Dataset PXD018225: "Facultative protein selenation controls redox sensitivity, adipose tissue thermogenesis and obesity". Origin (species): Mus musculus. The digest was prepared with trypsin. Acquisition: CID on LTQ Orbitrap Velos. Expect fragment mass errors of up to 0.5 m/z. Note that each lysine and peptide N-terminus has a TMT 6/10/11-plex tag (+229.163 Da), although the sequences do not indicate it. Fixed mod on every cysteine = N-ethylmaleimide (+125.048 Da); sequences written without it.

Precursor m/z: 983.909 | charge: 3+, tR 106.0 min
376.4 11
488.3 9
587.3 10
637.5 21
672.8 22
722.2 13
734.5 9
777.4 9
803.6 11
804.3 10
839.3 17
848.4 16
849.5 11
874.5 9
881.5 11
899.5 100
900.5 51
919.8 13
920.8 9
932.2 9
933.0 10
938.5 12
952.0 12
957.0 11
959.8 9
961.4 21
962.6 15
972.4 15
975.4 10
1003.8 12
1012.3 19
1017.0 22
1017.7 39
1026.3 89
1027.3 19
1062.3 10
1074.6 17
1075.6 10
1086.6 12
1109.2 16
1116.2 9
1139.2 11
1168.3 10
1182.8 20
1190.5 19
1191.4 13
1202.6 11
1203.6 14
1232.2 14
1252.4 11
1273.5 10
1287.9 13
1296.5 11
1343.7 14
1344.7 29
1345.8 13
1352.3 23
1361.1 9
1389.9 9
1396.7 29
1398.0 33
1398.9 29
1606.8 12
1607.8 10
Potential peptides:
1. EEVFNILQAAYVSKPGANLAK | 0.99
Modified residues: only the fixed ones
Elemental formula: C127[13C]12H224N29[15N]3O37
Explained intensity: 52%
Backbone bonds with an ion: 15 of 20
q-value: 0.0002
Protein: Hepatocyte growth factor receptor (Met, P16056)
Location: 310-330
Protein's organism: Mus musculus
Neutral mass: 2948.705 Da
Residues whose order the peaks leave open: S13-K14, P15-L19
Assignments: 899.5 -> y7; 1026.3 -> b14^2+; 900.5 -> y7 isotope; 1344.7 -> b10; 961.4 -> b6; 839.3 -> y12^2+; 1074.6 -> b7 or b15^2+; 1109.2 -> y17^2+; 848.4 -> b5; 962.6 -> b6 isotope; 1343.7 -> y9; 1345.8 -> b10 isotope; 722.2 -> y10^2+; 1287.9 -> b20^2+ or y20-17^2+; 938.5 -> y14^2+; 1606.8 -> b12; 803.6 -> y11^2+; 1296.5 -> y20^2+; 1252.4 -> b19^2+; 849.5 -> b5 isotope; 881.5 -> y7-18; 376.4 -> y1; 1202.6 -> b8; 1273.5 -> b9; 1607.8 -> b12 isotope; 587.3 -> b3; 734.5 -> b4; 488.3 -> b2; 874.5 -> y13^2+